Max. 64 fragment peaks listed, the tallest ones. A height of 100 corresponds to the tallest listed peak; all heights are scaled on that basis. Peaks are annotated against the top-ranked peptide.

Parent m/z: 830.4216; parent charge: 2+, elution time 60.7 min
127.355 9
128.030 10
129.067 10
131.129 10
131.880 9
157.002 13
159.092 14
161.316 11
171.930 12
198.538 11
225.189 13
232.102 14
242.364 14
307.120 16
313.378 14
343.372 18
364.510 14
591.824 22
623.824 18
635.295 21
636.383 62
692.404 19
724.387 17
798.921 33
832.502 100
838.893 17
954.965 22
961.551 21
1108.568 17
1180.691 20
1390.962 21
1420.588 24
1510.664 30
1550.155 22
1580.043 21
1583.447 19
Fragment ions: y6 636.383, y8 +PV 832.502, y9 +E 961.551, y10 +M[+15.9949] 1108.568, b5-CH4SO 635.295, W immonium 159.092
Possible peptides:
1. DIWHM[+15.9949]EPVPPAPVR [90%]
Modified residues: oxidation on M5 | Chemical formula: C76H114N20O20S | Mass error: +2.9 ppm | From protein: Alpha-1,4 glucan phosphorylase (THSYN_07805, A0A2K8U5L3) | Species: Candidatus Thiodictyon | Observed mass: 1658.829 Da | Order not shown by the fragments: D1-H4, P7-V8, P9-R14

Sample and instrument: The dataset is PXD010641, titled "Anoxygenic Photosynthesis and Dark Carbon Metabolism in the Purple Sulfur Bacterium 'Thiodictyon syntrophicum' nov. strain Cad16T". Source species: Candidatus Thiodictyon syntrophicum str. Cad16. The sample: strain: Cad16T; genome: GCA_002813775.1; material: cells from in situ dialysis bag culture; medium: autotrophic Pfennig's medium II; setting: Lake Cadagno chemocline, in situ. Protease: trypsin. Fragmentation was carried out by HCD, with Q Exactive as the instrument.